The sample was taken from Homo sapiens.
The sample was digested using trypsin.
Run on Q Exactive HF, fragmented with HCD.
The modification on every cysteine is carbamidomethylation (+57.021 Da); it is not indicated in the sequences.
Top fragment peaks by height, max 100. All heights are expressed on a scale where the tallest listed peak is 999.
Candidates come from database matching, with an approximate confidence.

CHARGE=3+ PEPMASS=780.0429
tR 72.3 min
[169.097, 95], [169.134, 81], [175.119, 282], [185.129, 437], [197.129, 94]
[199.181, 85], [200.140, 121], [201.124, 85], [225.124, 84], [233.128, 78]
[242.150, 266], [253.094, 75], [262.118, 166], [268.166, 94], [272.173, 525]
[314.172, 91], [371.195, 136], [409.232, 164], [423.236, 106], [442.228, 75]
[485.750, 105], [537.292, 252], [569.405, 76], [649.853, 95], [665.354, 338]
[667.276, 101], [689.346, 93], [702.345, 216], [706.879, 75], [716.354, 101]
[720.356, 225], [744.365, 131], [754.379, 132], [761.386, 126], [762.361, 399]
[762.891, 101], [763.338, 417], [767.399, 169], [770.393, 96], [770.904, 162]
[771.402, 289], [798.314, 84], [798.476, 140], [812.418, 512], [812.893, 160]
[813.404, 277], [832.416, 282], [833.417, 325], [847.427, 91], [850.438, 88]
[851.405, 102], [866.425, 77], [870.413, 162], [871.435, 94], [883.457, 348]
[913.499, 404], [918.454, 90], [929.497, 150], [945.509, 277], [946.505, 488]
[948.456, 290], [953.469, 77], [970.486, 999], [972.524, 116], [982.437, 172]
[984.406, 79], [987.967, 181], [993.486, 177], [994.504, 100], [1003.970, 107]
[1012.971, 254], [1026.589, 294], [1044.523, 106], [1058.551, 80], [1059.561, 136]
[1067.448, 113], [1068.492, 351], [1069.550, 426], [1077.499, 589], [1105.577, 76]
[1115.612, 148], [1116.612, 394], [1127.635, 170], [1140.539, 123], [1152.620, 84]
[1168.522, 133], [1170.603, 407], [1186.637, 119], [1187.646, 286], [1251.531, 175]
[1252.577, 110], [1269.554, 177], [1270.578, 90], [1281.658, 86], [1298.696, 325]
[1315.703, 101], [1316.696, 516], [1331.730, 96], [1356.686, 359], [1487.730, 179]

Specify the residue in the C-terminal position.
Arginine, R.

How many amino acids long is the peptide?
20 residues in total.

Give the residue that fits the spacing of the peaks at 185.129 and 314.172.
The step is 129.043; glutamate (E) has residue mass 129.043 and matches it.

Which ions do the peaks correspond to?
175.119 y1 +R, 272.173 y2 +P, 409.232 y3 +H, 537.292 y4 +Q, 665.354 y5 +Q, 812.418 y6 +F, 883.457 y7 +A, 442.228 y7²⁺, 970.486 y8 +S, 485.750 y8²⁺, 1069.550 y9 +V, 1170.603 y10 +T, 1356.686 y11 +W, 1487.730 y12 +M, 744.365 y12²⁺, 812.893 y13²⁺ +H, 870.413 y14²⁺ +N(+0.98), 948.456 y16²⁺ +GV, 1012.971 y17²⁺ +E, 1077.499 y18²⁺ +E, 185.129 b2 +AI, 314.172 b3 +E, 851.405 b8, 982.437 b9 +M, 1168.522 b10 +W, 1269.554 b11 +T, 866.425 y7-NH3, 953.469 y8-NH3, 1003.970 y17-H2O²⁺, 1068.492 y18-H2O²⁺, 1251.531 b11-H2O, 201.124 internal-TV, 253.094 internal-N(+0.98)H

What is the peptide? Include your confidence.
AIEEGVN(+0.98)HMWTVSAFQQHPR 99%

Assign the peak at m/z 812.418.
The identity of the m/z 812.418 peak is y6: the last 6 residues (FQQHPR), charge 1+.